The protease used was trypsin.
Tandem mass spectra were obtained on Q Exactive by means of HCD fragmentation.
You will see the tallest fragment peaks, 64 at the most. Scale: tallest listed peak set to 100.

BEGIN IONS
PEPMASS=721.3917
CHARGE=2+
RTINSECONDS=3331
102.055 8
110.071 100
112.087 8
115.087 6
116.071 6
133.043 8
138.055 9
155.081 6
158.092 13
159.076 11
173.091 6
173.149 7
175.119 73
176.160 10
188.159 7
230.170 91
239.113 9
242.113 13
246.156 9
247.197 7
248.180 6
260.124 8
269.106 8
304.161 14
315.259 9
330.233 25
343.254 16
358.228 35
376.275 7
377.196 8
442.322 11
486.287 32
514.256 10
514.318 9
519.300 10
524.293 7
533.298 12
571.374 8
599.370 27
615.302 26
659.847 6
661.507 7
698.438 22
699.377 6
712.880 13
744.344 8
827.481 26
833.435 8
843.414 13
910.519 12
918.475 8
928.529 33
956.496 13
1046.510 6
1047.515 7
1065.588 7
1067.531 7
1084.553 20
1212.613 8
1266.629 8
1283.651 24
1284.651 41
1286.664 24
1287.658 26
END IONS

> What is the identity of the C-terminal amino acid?
Arginine (R).

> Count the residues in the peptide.
Number of residues: 10.

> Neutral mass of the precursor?
Subtract 1.00728 from the m/z and multiply the result by 2: 1440.769 Da.

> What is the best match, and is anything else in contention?
* [TMT6plex]-QQLVETHMAR (99%)

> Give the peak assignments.
175.119 = y1 +R, 246.156 = y2 +A, 377.196 = y3 +M, 514.256 = y4 +H, 615.302 = y5 +T, 744.344 = y6 +E, 843.414 = y7 +V, 956.496 = y8 +L, 1084.553 = y9 +Q, 358.228 = b1 +[TMT6plex]-Q, 486.287 = b2 +Q, 599.370 = b3 +L, 698.438 = b4 +V, 827.481 = b5 +E, 928.529 = b6 +T, 1065.588 = b7 +H, 533.298 = b7²⁺, 158.092 = y1-NH3, 1067.531 = y9-NH3, 910.519 = b6-H2O, 524.293 = b7-H2O²⁺, 330.233 = a1, 571.374 = a3, 712.880 = precursor-NH3²⁺, 239.113 = int. TH, 269.106 = int. HM, 102.055 = imm. E, 110.071 = imm. H, 112.087 = imm. R-NH3, 230.170 = cleaved tag

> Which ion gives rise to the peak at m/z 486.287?
The ion observed at m/z 486.287 is b2. It represents the first 2 residues (QQ), charge 1+.

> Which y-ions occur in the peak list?
y1, y2, y3, y4, y5, y6, y7, y8 and y9.